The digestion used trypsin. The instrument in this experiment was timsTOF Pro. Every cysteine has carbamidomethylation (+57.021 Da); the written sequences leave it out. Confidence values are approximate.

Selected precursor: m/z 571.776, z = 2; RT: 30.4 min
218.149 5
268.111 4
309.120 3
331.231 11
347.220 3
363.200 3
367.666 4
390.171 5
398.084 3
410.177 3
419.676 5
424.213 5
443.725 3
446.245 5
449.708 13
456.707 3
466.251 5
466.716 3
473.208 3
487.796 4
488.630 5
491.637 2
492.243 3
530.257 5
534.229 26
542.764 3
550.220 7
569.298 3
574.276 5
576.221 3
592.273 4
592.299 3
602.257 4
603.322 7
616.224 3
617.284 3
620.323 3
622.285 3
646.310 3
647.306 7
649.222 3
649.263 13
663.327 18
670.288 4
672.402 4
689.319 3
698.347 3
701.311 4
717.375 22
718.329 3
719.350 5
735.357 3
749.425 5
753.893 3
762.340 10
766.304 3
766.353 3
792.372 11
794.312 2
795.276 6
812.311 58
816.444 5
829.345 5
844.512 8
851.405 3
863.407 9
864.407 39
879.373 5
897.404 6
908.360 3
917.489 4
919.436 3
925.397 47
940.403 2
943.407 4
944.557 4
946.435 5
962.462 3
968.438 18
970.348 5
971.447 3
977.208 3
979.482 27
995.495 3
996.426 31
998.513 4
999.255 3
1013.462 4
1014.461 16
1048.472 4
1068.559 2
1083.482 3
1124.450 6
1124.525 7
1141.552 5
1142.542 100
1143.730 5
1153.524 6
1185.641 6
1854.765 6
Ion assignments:
- y2, 218.149
- y3, 331.231
- y6, 749.425
- y8, 979.482
- b4, 550.220
- b6, 812.311
- b7, 925.397
- b8, 996.426
- y7-NH3 2+, 424.213
- y8-NH3, 962.462
- b6-H2O, 794.312
- b6-NH3, 795.276
- b7-NH3, 908.360
- a7, 897.404
- a8, 968.438
- precursor, 1142.542
- internal DDRF, 534.229
Interpretation: YDDRFDLAK - 0.99
PTMs: none | Calculated mass: 1141.5404 Da | Matched intensity: 45% | Bonds covered: 6 of 8 | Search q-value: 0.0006 | Precursor neutral mass: 1141.537 Da | Residues the ladder does not order: F5-D6